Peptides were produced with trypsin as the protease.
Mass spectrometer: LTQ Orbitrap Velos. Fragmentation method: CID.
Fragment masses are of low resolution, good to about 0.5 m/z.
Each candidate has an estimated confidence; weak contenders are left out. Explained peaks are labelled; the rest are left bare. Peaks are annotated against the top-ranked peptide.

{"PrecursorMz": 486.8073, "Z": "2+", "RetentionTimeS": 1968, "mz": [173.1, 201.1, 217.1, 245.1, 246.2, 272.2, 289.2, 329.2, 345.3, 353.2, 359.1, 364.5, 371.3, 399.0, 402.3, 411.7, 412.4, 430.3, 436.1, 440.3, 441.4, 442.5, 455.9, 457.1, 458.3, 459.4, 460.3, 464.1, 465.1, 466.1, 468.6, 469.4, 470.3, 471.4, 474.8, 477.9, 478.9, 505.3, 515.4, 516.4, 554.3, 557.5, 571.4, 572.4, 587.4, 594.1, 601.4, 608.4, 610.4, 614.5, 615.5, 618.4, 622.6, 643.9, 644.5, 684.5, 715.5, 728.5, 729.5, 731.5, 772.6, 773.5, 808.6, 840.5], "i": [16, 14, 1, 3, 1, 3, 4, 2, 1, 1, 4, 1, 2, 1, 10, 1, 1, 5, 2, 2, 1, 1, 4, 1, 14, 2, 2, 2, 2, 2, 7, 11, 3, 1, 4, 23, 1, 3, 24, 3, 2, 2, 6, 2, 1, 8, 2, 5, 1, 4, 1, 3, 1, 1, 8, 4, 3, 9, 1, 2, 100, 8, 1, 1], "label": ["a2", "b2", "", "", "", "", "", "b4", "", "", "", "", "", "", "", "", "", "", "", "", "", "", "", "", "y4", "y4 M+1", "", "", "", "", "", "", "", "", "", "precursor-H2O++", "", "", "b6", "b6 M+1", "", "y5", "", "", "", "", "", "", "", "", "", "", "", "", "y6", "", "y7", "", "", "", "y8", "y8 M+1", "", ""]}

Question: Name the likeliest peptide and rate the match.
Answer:
- TVGASVLVVK (0.99)

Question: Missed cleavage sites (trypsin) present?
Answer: No, none.

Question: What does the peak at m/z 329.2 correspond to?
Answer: The signal at m/z 329.2 is annotated b4: the first 4 residues (TVGA), charge 1+.

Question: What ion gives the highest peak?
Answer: It is y8 at m/z 772.6: the last 8 residues (GASVLVVK), charge 1+.

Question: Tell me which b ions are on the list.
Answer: b2, b4 and b6.